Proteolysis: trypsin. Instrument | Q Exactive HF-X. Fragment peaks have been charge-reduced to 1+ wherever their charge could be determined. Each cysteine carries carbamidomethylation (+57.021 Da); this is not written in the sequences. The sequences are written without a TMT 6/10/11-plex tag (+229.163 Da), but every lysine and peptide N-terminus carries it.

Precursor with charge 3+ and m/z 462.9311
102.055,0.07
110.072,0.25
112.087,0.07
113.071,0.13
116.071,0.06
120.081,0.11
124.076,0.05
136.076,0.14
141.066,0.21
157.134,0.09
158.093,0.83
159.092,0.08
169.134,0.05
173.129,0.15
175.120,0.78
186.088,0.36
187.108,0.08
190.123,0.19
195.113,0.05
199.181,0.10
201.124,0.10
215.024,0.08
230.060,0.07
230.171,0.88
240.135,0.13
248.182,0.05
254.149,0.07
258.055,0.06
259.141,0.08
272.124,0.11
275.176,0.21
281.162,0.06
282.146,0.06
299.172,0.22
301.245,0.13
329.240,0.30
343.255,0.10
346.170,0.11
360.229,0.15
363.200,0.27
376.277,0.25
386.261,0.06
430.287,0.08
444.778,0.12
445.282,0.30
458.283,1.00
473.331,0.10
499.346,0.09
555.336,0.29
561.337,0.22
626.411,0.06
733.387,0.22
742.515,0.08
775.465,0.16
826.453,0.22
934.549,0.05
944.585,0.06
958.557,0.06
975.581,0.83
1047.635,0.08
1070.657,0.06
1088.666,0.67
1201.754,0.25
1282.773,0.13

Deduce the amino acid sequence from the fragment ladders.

Neutral precursor mass: 1385.771 Da, from m/z 462.9311 at charge 3+.

The y series goes from the C-terminus, and its starting value is water plus a proton (19.018):
y1 175.120: +156.102 = R
y3 363.200: +188.080 = a gap (could be G + M, or S + T, in either order)
y5 561.337: +198.137 = maybe V + V
y7 733.387: +172.050 = a gap (could be D + G, in either order)
From the last y ion to the intact peptide (MH+): 653.39 = a stretch that the mass alone does not identify

The b-ion series, read from the N-terminus, with a start of 1.007 (one proton):
b1 329.240: +328.233 = V with the terminal +229.16
b2 458.283: +129.043 = E
b3 555.336: +97.053 = P
b 826.453: +271.117 = a gap (could be D + R, in either order)

Between the cleavages of b 555.336 and y 733.387, by the precursor mass: 99.06 = V

Reading, N- to C-terminus: VEPV<gap 172.050><gap 198.137><gap 188.080>R (unresolved stretches are given as masses).

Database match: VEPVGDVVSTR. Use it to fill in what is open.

- GD: calculated 172.048, observed 172.050
- VV: calculated 198.137, observed 198.137
- ST: calculated 188.080, observed 188.080
Peptide mass: 1385.772 Da (calculated).

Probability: 99%
Matched peaks: immonium E = 102.055; immonium R-NH3 = 112.087; y1-NH3 = 158.093; y1 = 175.120; intact tag = 230.171; int. PVG = 254.149; y2-NH3 = 259.141; int. VGD = 272.124; a1 = 301.245; b1 = 329.240; y3-NH3 = 346.170; y3 = 363.200; a2 = 430.287; b2 = 458.283; b3 = 555.336; y5 = 561.337; y7 = 733.387; b6 = 826.453